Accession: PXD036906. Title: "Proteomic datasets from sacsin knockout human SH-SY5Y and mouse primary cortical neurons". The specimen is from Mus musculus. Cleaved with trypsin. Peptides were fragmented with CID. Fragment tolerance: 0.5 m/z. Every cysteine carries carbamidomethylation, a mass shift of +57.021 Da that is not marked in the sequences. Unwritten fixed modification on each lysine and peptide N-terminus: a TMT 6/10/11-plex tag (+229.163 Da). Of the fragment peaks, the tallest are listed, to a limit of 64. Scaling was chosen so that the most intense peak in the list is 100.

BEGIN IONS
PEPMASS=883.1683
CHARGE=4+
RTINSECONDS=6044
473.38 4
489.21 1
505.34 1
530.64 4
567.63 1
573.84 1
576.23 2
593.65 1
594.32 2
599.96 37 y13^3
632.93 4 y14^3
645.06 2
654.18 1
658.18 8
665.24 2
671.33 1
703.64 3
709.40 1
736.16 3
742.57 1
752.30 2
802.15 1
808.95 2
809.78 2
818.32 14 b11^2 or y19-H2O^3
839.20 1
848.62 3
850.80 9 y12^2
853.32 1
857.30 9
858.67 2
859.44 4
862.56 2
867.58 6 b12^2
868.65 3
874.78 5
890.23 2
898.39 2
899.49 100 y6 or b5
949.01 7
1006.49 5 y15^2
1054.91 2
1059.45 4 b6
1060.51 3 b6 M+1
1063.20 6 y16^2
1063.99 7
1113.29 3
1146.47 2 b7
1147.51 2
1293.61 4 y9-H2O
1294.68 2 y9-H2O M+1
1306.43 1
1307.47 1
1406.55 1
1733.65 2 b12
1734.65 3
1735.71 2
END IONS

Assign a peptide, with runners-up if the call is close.
FQCSFCSCVNDVPPQYFQHLDHTGK, 99%

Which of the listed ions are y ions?
y12, y13, y14, y15 and y16.

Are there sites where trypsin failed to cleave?
None.